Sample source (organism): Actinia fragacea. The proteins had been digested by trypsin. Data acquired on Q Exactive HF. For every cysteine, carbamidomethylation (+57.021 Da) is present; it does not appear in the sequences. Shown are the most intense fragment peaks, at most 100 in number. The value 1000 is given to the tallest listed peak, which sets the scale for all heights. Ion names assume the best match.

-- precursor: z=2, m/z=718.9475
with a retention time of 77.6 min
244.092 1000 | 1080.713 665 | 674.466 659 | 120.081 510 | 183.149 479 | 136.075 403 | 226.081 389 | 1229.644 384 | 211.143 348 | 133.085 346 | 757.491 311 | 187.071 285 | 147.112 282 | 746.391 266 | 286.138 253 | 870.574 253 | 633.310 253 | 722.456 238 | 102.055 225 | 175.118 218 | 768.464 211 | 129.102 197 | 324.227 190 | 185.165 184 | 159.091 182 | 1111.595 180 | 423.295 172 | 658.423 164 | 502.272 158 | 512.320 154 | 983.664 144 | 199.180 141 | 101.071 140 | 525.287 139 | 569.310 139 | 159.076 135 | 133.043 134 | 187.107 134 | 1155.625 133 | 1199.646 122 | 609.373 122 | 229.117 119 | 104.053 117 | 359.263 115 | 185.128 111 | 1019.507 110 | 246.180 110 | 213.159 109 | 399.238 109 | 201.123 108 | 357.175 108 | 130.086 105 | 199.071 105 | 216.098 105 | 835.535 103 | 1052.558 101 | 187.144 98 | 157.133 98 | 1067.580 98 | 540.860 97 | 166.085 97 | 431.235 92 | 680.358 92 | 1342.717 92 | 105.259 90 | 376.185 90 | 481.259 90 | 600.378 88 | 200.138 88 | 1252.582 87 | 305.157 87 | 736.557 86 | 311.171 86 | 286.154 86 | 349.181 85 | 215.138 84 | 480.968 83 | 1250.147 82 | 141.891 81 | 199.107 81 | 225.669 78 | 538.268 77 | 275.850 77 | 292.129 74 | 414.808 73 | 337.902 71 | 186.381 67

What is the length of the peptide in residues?
Residues: 12.

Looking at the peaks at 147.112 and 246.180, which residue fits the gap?
They sit 99.068 apart, and that matches valine (V) (residue mass 99.068).

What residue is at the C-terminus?
K = lysine.

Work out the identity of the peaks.
147.112 y1, 246.180 y2, 359.263 y3, 658.423 y5, 757.491 y6, 870.574 y7, 983.664 y8, 1080.713 y9, 540.860 y9^2, 244.092 b2, 357.175 b3, 129.102 y1-H2O, 130.086 y1-NH3, 226.081 b2-H2O, 102.055 a1, 216.098 a2, 324.227 internal-LPL, 399.238 internal-IVW, 423.295 internal-PLIV, 512.320 internal-LIVW, 609.373 internal-PLIVW, 722.456 internal-PLIVWL, 159.091 W immonium

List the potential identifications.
{"ENLPLIVWLIVK": "secure"}

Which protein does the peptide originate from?
Dolichol-phosphate mannosyltransferase subunit 1 (LOC116297413, A0A6P8HYN8, Actinia tenebrosa), residues 17 to 28.